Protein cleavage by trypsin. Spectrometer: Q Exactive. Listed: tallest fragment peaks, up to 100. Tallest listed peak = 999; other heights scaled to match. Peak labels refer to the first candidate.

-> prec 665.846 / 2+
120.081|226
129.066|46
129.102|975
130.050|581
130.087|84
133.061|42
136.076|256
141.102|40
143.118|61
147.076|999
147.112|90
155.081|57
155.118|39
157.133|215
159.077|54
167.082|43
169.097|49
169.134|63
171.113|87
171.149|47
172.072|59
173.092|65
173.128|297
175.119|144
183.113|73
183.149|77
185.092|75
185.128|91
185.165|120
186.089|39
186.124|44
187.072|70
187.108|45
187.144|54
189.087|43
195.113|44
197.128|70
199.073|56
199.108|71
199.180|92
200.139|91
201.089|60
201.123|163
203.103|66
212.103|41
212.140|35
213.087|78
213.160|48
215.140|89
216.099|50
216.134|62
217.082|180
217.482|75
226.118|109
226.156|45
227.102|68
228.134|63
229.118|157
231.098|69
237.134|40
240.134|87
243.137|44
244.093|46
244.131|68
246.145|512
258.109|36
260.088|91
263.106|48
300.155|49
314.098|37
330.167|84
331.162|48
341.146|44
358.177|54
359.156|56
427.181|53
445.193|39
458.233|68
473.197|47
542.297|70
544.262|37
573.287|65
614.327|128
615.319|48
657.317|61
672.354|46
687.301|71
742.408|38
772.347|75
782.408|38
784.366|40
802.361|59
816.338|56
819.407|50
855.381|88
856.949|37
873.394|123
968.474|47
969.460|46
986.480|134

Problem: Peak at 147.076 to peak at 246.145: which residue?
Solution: Peak-to-peak difference 99.069; matches valine (V), residue mass 99.068.

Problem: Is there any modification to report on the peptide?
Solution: None.

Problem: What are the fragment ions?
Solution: 147.076 -> y1, 246.145 -> y2, 185.128 -> b2, 300.155 -> b3, 542.297 -> b5, 657.317 -> b6, 772.347 -> b7, 873.394 -> b8, 986.480 -> b9, 129.066 -> y1-H2O, 130.050 -> y1-NH3, 228.134 -> y2-H2O, 229.118 -> y2-NH3, 855.381 -> b8-H2O, 968.474 -> b9-H2O, 969.460 -> b9-NH3, 157.133 -> a2, 330.167 -> internal DTL, 359.156 -> internal KDD, 445.193 -> internal DDTL, 473.197 -> internal DNKD

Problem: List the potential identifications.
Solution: AIDNKDDTLVVQ
Posterior probability: 99%
Other possibilities: none in contention

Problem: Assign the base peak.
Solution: The peak at m/z 147.076 belongs to y1, i.e. the last residue (Q), charge 1+.

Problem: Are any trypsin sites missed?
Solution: Missed cleavages: 1; C-terminal to K5.

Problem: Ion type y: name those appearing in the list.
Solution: y1 and y2.

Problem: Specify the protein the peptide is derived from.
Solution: Calreticulin (CC77DRAFT_945015, A0A177D8L9, Alternaria alternata), residues 116 to 127 (shared; other genes: 1).